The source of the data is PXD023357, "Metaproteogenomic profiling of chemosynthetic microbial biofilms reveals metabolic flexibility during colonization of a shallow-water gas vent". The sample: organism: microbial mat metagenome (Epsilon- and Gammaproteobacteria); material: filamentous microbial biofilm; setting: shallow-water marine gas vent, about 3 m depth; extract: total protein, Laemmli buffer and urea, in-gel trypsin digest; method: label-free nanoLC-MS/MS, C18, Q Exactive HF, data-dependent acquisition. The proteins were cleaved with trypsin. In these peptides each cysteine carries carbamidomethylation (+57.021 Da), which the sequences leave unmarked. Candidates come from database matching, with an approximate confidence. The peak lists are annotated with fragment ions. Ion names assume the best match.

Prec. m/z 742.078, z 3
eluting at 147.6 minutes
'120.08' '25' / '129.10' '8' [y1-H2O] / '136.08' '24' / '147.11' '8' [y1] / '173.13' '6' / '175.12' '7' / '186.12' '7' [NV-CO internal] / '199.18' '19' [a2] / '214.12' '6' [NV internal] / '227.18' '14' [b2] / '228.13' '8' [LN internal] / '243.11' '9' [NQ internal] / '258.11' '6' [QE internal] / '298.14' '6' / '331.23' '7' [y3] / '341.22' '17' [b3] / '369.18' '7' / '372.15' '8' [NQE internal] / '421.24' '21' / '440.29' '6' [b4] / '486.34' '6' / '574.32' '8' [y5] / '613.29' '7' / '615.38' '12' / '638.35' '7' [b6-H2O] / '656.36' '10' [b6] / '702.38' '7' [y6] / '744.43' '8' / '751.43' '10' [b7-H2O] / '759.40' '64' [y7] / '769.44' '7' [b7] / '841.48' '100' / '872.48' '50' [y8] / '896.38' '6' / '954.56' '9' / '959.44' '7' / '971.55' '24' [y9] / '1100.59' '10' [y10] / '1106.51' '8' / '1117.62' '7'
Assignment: ILNVESILNQEVIGQNEALK [99%]
Molecular formula: C97H166N26O33
Calculated mass: 2223.2111 Da
Bonds covered: 13 of 19
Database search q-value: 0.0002